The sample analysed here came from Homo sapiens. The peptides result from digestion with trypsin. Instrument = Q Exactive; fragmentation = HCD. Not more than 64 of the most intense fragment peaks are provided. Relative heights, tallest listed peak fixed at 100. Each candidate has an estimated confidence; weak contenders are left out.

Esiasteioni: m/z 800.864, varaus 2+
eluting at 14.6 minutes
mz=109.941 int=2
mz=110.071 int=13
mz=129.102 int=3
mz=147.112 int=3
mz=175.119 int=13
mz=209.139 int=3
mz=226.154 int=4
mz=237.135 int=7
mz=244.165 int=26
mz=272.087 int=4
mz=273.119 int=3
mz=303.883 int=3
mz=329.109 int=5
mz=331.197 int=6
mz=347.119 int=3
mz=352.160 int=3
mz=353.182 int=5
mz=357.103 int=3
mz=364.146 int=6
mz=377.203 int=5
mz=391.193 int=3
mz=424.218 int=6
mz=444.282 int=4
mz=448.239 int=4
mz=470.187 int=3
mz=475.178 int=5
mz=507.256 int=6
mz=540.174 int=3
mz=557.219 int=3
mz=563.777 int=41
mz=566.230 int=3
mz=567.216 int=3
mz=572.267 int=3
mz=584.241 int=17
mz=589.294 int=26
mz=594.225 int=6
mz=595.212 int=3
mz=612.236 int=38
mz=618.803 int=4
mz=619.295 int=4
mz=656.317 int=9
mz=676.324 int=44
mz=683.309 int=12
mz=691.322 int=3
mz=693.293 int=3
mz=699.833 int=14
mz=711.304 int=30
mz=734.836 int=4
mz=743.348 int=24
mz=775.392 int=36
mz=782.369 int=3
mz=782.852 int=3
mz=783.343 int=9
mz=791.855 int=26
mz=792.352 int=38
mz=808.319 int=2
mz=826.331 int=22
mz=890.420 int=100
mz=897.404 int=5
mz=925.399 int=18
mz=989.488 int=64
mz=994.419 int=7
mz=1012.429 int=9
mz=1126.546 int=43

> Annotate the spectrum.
[(175.119, "y1"), (391.193, "y3"), (589.294, "y5"), (676.324, "y6"), (775.392, "y7"), (890.420, "y8"), (989.488, "y9"), (1126.546, "y10"), (563.777, "y10++"), (656.317, "y12++"), (699.833, "y13++"), (743.348, "y14++"), (347.119, "b4"), (475.178, "b5"), (612.236, "b6"), (711.304, "b7"), (826.331, "b8"), (925.399, "b9"), (1012.429, "b10"), (572.267, "y5-NH3"), (618.803, "y11-H2O++"), (619.295, "y11-NH3++"), (691.322, "y13-NH3++"), (734.836, "y14-NH3++"), (272.087, "b3-H2O"), (329.109, "b4-H2O"), (594.225, "b6-H2O"), (595.212, "b6-NH3"), (693.293, "b7-H2O"), (808.319, "b8-H2O"), (994.419, "b10-H2O"), (584.241, "a6"), (683.309, "a7"), (897.404, "a9"), (791.855, "parent-H2O++"), (792.352, "parent-NH3++"), (209.139, "internal-HV-CO"), (237.135, "internal-HV"), (273.119, "internal-SGQ"), (352.160, "internal-HVD"), (110.071, "immonium H")]

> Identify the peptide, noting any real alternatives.
DSSGQHVDVSPTSQ[Deamidated]R
Certainty: near certain

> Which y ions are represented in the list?
y1, y3, y5, y6, y7, y8, y9, y10, y12, y13 and y14.